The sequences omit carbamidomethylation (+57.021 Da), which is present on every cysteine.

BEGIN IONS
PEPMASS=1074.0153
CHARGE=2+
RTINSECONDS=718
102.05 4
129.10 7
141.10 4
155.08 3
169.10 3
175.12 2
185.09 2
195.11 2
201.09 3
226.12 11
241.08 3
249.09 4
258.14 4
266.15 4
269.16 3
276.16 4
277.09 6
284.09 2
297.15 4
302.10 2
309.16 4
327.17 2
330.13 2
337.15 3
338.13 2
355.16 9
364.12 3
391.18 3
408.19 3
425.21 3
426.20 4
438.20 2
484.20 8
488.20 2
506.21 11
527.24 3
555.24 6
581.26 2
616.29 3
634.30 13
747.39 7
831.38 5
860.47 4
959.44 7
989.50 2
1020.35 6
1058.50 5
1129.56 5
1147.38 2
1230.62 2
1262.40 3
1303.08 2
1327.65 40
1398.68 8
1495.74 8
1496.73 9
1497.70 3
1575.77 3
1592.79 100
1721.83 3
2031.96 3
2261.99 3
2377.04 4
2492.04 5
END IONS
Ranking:
1. APGAEEPPAPTAVQCFVYSR (0.99)
PTMs: only the fixed ones | Calculated monoisotopic mass: 2146.0153 Da | Mass error: +0.3 ppm | Bonds covered: 14 of 19 | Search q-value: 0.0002 | Order not fixed by the main ion series: A1-P2, P10-T11, C15-V17, Y18-S19
Ions assigned: 102.05 is immonium E, 141.10 is a2, 155.08 is internal PG, 169.10 is b2, 175.12 is y1, 195.11 is internal PP, 201.09 is internal AE, 226.12 is b3, 266.15 is internal PPA, 269.16 is a4, 297.15 is b4, 330.13 is internal AEE, 355.16 is internal PGAE, 408.19 is b5-H2O, 425.21 is y3, 426.20 is b5, 484.20 is internal PGAEE, 527.24 is a6, 555.24 is b6, 581.26 is internal PGAEEP, 831.38 is y6, 959.44 is y7, 1058.50 is y8, 1129.56 is y9, 1327.65 is y11, 1398.68 is y12, 1495.74 is y13, 1496.73 is y13 iso1, 1575.77 is y14-NH3, 1592.79 is y14, 1721.83 is y15

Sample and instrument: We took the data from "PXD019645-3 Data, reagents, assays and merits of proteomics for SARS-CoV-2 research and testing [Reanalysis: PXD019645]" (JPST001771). Recorded for this sample: material: cells. Protein digestion was performed with trypsin. Mass spectrometer used: Orbitrap Fusion Lumos.